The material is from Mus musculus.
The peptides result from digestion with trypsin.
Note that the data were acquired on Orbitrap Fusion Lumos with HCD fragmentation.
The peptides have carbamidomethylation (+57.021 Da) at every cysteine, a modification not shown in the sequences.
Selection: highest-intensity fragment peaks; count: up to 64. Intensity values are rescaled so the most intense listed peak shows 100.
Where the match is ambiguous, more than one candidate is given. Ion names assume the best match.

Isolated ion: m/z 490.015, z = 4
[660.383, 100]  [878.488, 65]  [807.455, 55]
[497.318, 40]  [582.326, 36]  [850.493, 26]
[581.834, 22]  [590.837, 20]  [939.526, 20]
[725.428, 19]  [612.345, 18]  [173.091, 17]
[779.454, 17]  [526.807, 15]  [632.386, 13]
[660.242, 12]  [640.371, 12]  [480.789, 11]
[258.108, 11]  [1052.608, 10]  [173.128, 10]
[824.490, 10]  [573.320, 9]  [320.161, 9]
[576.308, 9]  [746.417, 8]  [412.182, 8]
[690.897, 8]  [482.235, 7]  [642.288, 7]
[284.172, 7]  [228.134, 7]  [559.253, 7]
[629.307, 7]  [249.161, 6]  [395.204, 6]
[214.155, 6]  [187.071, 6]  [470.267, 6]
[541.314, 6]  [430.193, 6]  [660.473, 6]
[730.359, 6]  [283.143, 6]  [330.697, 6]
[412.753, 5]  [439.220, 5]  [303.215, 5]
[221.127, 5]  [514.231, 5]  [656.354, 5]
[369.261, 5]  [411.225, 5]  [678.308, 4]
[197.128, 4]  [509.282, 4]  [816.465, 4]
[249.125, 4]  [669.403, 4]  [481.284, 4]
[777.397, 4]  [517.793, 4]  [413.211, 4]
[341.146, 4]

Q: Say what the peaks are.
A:
- y10-NH3++, 582.326
- y10-H2O++, 581.834
- y10++, 590.837
- y8, 939.526
- y6, 725.428
- y5, 612.345
- y9++, 526.807
- y11++, 640.371
- b3, 258.108
- y9, 1052.608
- y7, 824.490
- internal ATF, 320.161
- b5-H2O, 412.182
- y12++, 690.897
- y2, 284.172
- b6-H2O, 559.253
- y3-H2O, 395.204
- y8++, 470.267
- y4, 541.314
- b5, 430.193
- y7++, 412.753
- b7, 678.308
- y3, 413.211

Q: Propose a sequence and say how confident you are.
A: AGEATFTVQLDVLAKEHK, 99%

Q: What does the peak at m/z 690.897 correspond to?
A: The peak at m/z 690.897 belongs to y12++, i.e. the last 12 residues (TVQLDVLAKEHK), charge 2+.